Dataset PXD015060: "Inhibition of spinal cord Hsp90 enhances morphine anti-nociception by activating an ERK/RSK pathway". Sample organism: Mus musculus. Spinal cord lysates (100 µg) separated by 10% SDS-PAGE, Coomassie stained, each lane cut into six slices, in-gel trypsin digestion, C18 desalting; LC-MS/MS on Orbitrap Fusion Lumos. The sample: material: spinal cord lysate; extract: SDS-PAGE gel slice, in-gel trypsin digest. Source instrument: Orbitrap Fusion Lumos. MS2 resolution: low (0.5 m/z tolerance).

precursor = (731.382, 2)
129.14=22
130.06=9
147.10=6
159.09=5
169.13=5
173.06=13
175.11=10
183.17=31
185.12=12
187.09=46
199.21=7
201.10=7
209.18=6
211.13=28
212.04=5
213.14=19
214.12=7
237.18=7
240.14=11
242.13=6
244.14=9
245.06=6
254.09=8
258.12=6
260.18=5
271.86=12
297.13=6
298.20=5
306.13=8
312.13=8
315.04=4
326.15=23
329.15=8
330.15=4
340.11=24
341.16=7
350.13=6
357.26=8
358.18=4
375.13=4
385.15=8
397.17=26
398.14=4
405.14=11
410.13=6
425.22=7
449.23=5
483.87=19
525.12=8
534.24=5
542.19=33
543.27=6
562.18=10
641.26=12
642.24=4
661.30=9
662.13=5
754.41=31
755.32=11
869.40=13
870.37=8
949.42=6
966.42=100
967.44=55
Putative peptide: [Ammonia-loss]-QVEGVPDLVHVMR
Conf.: very strong
Lower-ranked matches: n/a
Molecular formula: C64H104N18O19S; Intensity explained: 55%; Cleavages seen: 11 of 12; Observed mass: 1460.749 Da
Peak assignments:
966.42 y8
967.44 y8 isotope
542.19 y4
754.41 y6
183.17 a2
211.13 b2
397.17 b4
340.11 b3
483.87 y8++
869.40 y7
641.26 y5
755.32 y6 isotope
405.14 y3
175.11 y1
525.12 y4-NH3
306.13 y2
870.37 y7 isotope
312.13 a3
543.27 y4 isotope
949.42 y8-NH3
398.14 b4 isotope
642.24 y5 isotope